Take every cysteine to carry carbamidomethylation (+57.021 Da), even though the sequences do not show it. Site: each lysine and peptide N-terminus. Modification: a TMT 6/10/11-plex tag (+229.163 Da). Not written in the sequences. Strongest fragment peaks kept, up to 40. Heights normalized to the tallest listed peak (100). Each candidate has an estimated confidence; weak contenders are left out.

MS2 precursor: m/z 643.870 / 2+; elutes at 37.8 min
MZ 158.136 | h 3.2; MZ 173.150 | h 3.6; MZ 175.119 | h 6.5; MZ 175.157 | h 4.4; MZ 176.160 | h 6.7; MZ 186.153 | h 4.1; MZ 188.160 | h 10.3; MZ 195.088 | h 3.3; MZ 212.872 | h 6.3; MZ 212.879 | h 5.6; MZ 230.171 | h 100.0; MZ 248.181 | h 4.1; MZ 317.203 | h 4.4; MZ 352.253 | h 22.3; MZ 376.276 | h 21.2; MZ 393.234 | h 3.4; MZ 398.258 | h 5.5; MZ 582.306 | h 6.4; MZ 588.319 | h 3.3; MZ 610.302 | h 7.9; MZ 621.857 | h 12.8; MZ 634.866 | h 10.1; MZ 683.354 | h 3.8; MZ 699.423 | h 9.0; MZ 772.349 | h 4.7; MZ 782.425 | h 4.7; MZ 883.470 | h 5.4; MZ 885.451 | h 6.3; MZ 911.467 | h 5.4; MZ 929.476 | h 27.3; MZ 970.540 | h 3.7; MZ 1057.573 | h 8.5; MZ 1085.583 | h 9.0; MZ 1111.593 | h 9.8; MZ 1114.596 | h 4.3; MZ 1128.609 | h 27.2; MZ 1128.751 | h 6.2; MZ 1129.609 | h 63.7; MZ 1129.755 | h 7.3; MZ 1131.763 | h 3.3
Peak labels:
376.28 → y1 +K
970.54 → y7
317.20 → b1 +S
610.30 → b4 +AAE[Cation:Na]
911.47 → b7 +TVT
582.31 → a4
883.47 → a7
634.87 → precursor-H2O²⁺
230.17 → intact tag
Top candidate: SAAETVTK plus a sodium ion in place of a proton (+21.982 Da), site not determined
P(correct): 0.40
Runners-up: anything else 0.60

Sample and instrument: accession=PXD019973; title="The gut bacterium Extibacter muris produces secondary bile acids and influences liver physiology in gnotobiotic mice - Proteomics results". The sample under study is from Mus musculus. Conditions of this sample: material: liver. Proteins were cut into peptides with trypsin. Recorded on Q Exactive HF.